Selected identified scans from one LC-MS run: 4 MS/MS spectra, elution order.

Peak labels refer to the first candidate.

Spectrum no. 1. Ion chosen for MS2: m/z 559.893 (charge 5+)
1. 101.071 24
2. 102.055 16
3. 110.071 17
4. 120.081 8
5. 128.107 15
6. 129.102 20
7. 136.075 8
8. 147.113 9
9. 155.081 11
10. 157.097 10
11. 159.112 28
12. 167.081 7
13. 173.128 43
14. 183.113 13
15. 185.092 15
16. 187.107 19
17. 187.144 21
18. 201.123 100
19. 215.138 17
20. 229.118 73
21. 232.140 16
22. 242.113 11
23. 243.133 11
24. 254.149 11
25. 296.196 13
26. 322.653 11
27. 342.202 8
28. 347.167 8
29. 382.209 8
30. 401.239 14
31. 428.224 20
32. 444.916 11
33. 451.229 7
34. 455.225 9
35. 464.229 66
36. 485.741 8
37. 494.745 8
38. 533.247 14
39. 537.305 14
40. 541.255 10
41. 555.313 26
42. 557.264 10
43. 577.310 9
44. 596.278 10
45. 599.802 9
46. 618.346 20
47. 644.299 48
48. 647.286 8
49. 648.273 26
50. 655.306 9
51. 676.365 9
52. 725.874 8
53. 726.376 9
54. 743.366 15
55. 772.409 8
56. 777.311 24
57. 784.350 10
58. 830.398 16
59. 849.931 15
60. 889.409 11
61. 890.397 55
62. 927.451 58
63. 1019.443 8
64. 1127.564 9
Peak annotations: 147.113 = y1 +K, 428.224 = y4 +GSH, 557.264 = y5 +E, 644.299 = y6 +S, 322.653 = y6^2, 743.366 = y7 +V, 830.398 = y8 +S, 927.451 = y9 +P, 464.229 = y9^2, 1127.564 = y11 +TV, 849.931 = y16^2, 201.123 = b2 +VT, 401.239 = b4 +IS, 555.313 = b6 +PG, 129.102 = y1-H2O, 455.225 = y9-H2O^2, 183.113 = b2-H2O, 296.196 = b3-H2O, 537.305 = b6-H2O, 173.128 = a2, 155.081 = PG internal, 157.097 = GV internal, 159.112 = SV-CO internal, 167.081 = SP-H2O internal, 185.092 = SP internal, 187.107 = SV internal, 187.144 = TI-CO internal, 215.138 = TI internal, 229.118 = VE internal, 242.113 = SPG internal, 254.149 = PGV internal, 382.209 = PGVQ internal, 101.071 = imm. Q, 102.055 = imm. E, 110.071 = imm. H
Best hit: VTISPGVQSVEPTHHVTVPSVSEGSHK
Confidence: good
Cleavages seen: 12 of 26; Neutral mass: 2794.429 Da

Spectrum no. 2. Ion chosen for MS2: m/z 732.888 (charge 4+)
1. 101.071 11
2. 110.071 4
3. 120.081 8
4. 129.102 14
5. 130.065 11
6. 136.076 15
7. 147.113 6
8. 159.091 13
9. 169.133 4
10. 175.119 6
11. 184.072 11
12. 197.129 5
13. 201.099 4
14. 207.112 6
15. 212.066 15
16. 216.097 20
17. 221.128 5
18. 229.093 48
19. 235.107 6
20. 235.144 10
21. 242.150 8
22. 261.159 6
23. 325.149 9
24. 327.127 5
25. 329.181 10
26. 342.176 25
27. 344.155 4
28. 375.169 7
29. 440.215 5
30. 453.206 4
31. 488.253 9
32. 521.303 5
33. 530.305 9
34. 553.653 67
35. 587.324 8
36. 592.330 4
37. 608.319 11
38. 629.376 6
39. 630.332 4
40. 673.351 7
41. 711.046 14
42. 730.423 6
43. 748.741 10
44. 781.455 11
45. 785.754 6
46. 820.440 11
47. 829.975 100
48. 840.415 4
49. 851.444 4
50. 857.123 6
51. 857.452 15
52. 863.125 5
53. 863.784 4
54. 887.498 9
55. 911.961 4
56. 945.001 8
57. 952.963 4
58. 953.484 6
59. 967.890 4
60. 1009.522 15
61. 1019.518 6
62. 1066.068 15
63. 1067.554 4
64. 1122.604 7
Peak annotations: 175.119 = y1 +R, 781.455 = y14^2, 521.303 = y14^3, 829.975 = y15^2 +P, 553.653 = y15^3, 887.498 = y16^2 +D, 945.001 = y17^2 +D, 630.332 = y17^3, 1009.522 = y18^2 +E, 673.351 = y18^3, 1066.068 = y19^2 +L, 711.046 = y19^3, 1122.604 = y20^2 +I, 748.741 = y20^3, 820.440 = y22^3 +SQ, 863.125 = y23^3 +Q, 229.093 = b2 +NN, 342.176 = b3 +L, 840.415 = b15^2, 212.066 = b2-NH3, 325.149 = b3-NH3, 453.206 = b4-NH3, 201.099 = a2, 169.133 = VP-CO internal, 197.129 = VP internal, 216.097 = QS internal, 242.150 = LQ internal, 329.181 = LQS internal, 344.155 = QSQ internal, 101.071 = imm. Q
Best hit: NNLQSQILEDDPPSKVQNPQGVRVPR
Confidence: good
Cleavages seen: 12 of 25; Neutral mass: 2927.523 Da

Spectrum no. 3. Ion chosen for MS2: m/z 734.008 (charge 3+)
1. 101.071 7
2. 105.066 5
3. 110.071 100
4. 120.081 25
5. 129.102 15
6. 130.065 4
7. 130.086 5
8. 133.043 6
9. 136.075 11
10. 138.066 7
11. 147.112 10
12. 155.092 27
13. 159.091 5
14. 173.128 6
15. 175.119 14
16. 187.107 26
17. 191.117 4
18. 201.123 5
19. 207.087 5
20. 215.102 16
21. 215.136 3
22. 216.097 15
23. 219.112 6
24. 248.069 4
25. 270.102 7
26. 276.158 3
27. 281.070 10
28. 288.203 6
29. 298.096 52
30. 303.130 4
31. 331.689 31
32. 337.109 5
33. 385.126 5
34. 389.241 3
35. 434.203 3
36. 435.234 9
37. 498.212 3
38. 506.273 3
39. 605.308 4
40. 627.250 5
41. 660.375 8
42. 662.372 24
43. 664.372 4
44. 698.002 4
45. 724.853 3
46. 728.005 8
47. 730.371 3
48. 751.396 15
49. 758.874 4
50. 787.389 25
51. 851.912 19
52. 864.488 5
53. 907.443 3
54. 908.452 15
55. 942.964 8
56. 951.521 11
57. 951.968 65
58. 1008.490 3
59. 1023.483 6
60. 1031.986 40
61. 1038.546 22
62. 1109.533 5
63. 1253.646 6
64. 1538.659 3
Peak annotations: 175.119 = y1 +R, 435.234 = y3 +PY, 662.372 = y5 +AR, 331.689 = y5^2, 730.371 = y12^2, 758.874 = y13^2 +G, 787.389 = y14^2 +G, 851.912 = y15^2 +E, 908.452 = y16^2 +L, 951.968 = y17^2 +S, 1031.986 = y18^2 +C(cam), 298.096 = b2 +HC(cam), 385.126 = b3 +S, 498.212 = b4 +L, 627.250 = b5 +E, 1538.659 = b14, 907.443 = y7-NH3, 1008.490 = y8-NH3, 1109.533 = y9-NH3, 942.964 = y17-H2O^2, 270.102 = a2, 728.005 = precursor-H2O^3, 173.128 = SL-CO internal, 201.123 = SL internal, 248.069 = C(cam)S internal, 110.071 = imm. H, 120.081 = imm. F, 133.043 = imm. C(cam), 136.075 = imm. Y
Best hit: HC(cam)SLEGGSFVTTFDARPYR
Confidence: good
Cleavages seen: 10 of 18; From protein: Mucin-6 (MUC6, Q6W4X9); Neutral mass: 2199.002 Da

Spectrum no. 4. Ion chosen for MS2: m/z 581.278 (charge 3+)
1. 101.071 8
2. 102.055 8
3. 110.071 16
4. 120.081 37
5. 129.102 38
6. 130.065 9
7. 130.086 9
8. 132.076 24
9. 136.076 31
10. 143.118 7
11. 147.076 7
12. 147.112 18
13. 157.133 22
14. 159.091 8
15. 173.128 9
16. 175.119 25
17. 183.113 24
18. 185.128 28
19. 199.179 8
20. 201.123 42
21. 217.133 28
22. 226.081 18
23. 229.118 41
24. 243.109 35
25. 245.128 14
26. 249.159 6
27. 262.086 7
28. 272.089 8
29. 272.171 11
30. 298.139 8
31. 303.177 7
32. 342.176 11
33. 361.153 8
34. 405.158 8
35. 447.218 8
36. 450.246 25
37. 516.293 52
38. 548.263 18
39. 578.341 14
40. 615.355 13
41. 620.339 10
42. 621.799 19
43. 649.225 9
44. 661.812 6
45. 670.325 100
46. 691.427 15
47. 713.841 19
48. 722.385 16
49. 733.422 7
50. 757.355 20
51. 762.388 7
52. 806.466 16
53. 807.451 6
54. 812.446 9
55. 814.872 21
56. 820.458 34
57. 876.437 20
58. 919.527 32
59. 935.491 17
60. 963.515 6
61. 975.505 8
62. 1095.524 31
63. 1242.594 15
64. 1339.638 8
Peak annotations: 175.119 = y1 +R, 303.177 = y2 +Q, 450.246 = y3 +F, 578.341 = y4 +K, 691.427 = y5 +L, 935.491 = y7 +ED, 1095.524 = y8 +C(cam), 548.263 = y8^2, 1242.594 = y9 +F, 621.799 = y9^2, 1339.638 = y10 +P, 670.325 = y10^2, 713.841 = y11^2 +S, 757.355 = y12^2 +S, 814.872 = y13^2 +D, 229.118 = b2 +ID, 661.812 = y10-NH3^2, 298.139 = b3-H2O, 201.123 = a2, 217.133 = PF-CO internal, 245.128 = PF internal, 405.158 = PFC(cam) internal, 649.225 = PFC(cam)ED internal, 101.071 = imm. Q, 102.055 = imm. E, 120.081 = imm. F
Best hit: IDSSPFC(cam)EDLKFQR
Confidence: firm
Cleavages seen: 12 of 13; Neutral mass: 1740.812 Da

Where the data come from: The biological material was derived from Homo sapiens. Recorded for this sample: material: ejaculated spermatozoa. Ions fragmented via HCD.